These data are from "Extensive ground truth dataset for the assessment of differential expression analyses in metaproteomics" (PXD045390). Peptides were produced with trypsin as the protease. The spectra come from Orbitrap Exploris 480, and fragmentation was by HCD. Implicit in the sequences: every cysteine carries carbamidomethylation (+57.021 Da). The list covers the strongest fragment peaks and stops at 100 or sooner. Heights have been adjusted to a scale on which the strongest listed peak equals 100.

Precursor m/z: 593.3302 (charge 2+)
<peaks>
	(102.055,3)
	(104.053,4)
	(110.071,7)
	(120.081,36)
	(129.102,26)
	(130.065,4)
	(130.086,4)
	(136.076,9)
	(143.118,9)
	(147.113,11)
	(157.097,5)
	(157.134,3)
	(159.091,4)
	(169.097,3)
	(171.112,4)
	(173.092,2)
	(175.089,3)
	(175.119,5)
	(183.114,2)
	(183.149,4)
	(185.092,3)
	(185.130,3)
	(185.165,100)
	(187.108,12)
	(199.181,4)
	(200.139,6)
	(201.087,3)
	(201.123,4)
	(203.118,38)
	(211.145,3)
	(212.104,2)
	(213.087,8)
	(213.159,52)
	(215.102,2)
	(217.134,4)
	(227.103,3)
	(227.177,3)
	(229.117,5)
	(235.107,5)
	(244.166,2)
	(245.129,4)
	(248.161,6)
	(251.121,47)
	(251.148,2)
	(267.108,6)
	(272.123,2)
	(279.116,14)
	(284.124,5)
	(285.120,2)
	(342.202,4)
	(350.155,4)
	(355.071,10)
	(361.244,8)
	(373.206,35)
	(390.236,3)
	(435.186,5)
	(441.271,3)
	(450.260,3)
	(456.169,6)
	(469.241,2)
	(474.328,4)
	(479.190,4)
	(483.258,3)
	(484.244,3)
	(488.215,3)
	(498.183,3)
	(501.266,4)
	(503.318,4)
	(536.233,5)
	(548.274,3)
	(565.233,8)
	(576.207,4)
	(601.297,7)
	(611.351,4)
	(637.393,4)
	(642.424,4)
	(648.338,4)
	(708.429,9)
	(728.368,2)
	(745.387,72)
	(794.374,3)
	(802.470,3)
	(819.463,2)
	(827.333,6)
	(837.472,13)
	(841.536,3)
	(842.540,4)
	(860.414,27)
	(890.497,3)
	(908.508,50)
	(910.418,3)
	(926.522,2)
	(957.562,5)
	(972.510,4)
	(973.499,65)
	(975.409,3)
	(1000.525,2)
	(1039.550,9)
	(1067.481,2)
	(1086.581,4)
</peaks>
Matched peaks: y1 = 147.113, y3 = 373.206, y4 = 501.266, y5 = 648.338, y6 = 745.387, y7 = 860.414, y8 = 973.499, y9 = 1086.581, b2 = 213.159, b4 = 441.271, b9 = 1039.550, y1-H2O = 129.102, y1-NH3 = 130.086, y4-H2O = 483.258, y4-NH3 = 484.244, y6-NH3 = 728.368, a2 = 185.165, DP-CO internal = 185.092, IL-CO internal = 199.181, LD-CO internal = 201.123, DP internal = 213.087, PF-CO internal = 217.134, PE internal = 227.103, IL internal = 227.177, LD internal = 229.117, PF internal = 245.129, ILD internal = 342.202, DPFQ internal = 488.215, imm. E = 102.055, imm. F = 120.081
Interpretation: VILDPFQPEK, probability 0.99
Elemental formula: C56H88N12O16 | Calculated monoisotopic mass: 1184.6441 Da | Bonds covered: 8 of 9 | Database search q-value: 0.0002
Probably mixed in: FMAEAYILTK [z=2] - y2 = 248.161, b2 = 279.116, b3 = 350.155, y3 = 361.244, y4 = 474.328, y5 = 637.393, y6 = 708.429, y7 = 837.472, y8 = 908.508